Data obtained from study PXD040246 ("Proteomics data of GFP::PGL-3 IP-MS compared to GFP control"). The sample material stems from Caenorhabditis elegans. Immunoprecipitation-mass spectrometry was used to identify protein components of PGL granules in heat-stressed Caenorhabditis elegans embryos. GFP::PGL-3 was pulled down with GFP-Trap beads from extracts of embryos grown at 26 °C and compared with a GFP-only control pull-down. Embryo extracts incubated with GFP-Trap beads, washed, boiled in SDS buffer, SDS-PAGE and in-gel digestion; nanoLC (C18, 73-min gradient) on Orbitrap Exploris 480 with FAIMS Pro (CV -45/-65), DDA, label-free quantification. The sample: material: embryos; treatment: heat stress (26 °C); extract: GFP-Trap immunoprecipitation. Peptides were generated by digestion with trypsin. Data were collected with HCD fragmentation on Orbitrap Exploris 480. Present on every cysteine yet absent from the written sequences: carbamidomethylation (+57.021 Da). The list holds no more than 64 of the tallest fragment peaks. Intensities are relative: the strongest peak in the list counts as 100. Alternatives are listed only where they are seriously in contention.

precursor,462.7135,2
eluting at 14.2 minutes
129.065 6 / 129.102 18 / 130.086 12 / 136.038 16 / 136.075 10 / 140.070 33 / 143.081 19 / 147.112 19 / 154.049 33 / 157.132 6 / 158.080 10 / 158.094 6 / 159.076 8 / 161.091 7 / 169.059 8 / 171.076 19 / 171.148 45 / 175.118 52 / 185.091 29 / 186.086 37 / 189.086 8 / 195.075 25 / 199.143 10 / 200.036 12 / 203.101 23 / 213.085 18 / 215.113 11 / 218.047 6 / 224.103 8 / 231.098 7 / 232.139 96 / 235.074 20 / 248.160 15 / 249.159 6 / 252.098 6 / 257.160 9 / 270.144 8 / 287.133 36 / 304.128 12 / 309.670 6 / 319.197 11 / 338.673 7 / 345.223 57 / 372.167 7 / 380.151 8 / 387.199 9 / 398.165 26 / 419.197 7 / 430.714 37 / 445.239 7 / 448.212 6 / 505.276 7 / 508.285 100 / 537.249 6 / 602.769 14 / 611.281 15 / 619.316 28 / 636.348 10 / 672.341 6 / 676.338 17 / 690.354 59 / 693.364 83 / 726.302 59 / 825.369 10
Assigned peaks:
y1 +K 147.112
y2 +T 248.160
y3 +A 319.197
y4 +W 505.276
y5 +N 619.316
y6 +A 690.354
y7++ +M[Oxidation] 419.197
b2 +SM[Oxidation] 235.074
y1-H2O 129.102
y1-NH3 130.086
y6-H2O 672.341
y7-CH4SO++ 387.199
b2-CH4SO 171.076
prec-CH4SO++ 430.714
Peptide call: SM[Oxidation]ANWATK (strong)
Modified residues: oxidation on M2
Elemental formula: C39H61N11O13S
Monoisotopic mass: 923.4171 Da
Protein: Importin N-terminal domain-containing protein (imb-1, Q9BIB8)
Protein's organism: Caenorhabditis elegans